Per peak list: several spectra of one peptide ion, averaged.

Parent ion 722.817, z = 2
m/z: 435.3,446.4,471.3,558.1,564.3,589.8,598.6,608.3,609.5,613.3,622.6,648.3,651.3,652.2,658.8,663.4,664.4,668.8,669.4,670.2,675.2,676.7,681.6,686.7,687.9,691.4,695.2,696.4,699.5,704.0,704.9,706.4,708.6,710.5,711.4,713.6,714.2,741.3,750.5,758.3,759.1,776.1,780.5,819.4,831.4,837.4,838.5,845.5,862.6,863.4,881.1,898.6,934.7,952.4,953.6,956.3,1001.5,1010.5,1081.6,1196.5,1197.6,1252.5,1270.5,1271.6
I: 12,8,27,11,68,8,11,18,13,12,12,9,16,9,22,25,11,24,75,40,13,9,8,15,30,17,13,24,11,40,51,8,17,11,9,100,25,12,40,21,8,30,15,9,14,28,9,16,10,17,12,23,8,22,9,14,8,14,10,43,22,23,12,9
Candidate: TFDEDSSVEM(ox)IR, 0.99
PTMs: oxidation on M10 | Formula: C59H93N15O25S | Calculated mass: 1443.6188 Da | Order not shown by the fragments: T1-F2, M10-I11
Fragment matches:
435.3 y3+
564.3 y4+
663.4 y5+
750.5 y6+
837.4 y7+
952.4 y8+
1081.6 y9+
1196.5 y10+
608.3 b5+
695.2 b6+
1010.5 b9+
1270.5 b11+
819.4 y7-H2O+
863.4 b8-H2O+
1252.5 b11-H2O+
713.6 p-H2O++
664.4 y5+ iso1
838.5 y7+ iso1
953.6 y8+ iso1
1197.6 y10+ iso1
1271.6 b11+ iso1

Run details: Sampled organism(s): Schizosaccharomyces pombe. Fragmentation technique: CID. The fragment scans are low resolution (about ±0.5 m/z).